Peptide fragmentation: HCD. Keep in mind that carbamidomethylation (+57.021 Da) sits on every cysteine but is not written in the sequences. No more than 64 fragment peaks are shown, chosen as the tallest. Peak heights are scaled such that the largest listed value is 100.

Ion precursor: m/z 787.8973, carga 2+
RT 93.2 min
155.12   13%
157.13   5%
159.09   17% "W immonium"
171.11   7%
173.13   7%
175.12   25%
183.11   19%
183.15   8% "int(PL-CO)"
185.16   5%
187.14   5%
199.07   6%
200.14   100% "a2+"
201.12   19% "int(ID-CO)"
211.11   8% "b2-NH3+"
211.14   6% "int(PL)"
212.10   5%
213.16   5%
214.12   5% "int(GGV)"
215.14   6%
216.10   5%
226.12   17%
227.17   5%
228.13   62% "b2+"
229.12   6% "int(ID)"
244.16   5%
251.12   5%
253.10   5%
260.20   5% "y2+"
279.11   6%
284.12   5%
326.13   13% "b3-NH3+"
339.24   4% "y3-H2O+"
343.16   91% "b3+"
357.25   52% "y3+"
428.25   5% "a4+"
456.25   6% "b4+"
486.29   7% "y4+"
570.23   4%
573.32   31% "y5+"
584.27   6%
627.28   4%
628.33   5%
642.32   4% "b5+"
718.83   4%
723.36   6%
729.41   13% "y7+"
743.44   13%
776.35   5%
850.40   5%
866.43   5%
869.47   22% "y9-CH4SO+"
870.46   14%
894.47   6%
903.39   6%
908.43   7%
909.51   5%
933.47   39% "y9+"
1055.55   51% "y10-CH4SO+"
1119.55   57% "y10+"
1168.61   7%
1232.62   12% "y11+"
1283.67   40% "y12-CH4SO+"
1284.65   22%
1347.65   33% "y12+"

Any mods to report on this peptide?
Yes, specifically oxidation on M6.

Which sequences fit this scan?
NIDIWM(ox)GGVSEPLK
Estimated confidence: 99%

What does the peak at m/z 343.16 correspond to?
It is b3+ at m/z 343.16: the first 3 residues (NID), charge 1+.

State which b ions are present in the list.
b2, b3, b4 and b5.

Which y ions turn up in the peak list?
y2, y3, y4, y5, y7, y9, y10, y11 and y12.

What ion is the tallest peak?
Peak m/z 200.14 -> a2+: the first 2 residues (NI), charge 1+, minus CO.